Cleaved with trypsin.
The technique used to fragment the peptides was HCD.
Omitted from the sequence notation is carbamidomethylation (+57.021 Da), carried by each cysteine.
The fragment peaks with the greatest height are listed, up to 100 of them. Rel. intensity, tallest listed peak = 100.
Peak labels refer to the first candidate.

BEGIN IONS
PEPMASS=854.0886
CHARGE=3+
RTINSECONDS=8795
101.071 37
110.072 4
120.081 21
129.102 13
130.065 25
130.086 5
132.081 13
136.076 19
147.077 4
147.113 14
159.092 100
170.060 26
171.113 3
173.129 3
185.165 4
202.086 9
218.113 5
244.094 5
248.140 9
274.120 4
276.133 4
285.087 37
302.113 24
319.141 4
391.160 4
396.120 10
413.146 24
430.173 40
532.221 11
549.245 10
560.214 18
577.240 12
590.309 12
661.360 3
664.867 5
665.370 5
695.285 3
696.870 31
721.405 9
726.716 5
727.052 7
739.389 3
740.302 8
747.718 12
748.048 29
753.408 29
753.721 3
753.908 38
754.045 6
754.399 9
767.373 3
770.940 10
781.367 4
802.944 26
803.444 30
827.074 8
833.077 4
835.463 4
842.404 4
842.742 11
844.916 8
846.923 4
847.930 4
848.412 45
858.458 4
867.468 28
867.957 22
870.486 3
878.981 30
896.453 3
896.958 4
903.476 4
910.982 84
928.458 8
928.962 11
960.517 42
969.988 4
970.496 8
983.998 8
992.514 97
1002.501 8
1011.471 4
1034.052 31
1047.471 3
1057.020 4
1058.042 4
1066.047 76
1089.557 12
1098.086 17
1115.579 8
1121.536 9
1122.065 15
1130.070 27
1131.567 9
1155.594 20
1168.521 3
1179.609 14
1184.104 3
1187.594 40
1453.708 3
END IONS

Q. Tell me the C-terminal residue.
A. Lysine, K.

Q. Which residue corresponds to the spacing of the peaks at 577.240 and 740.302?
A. Difference 163.062, in line with tyrosine (Y) (residue mass 163.063).

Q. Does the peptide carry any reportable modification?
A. Yes (oxidation on M19).

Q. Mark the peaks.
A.
ion	m/z
imm Q	101.07
imm F	120.08
y1-H2O	129.10
y1-NH3	130.09
imm Y	136.08
y1	147.11
imm W	159.09
internal LG	171.11
internal DQ	244.09
internal QF-CO	248.14
a2	274.12
internal QF	276.13
b2	302.11
internal DQF	391.16
b3-NH3	413.15
b3	430.17
a4	549.25
b4-NH3	560.21
b4	577.24
y10++	590.31
y12-CH4SO++	664.87
y12-CH4SO++ isotope	665.37
y12++	696.87
b5	740.30
y13++	753.41
y19+++	753.72
y13++ isotope	753.91
y6	767.37
y14-CH4SO++	770.94
b13-H2O++	781.37
y14++	802.94
y14++ isotope	803.44
y15-CH4SO++	835.46
p-NH3+++	848.41
y15-H2O++	858.46
y15++	867.47
y16-CH4SO++	878.98
y16++	910.98
y17-CH4SO++	960.52
y17-NH3++	984.00
y17++	992.51
y18-CH4SO++	1034.05
y18++	1066.05
y19++	1130.07
y20-CH4SO++	1155.59
b9	1168.52
y10	1179.61
y20++	1187.59

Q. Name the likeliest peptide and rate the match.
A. WDQFYSEVLGRPTTLSETM(ox)RK (0.99)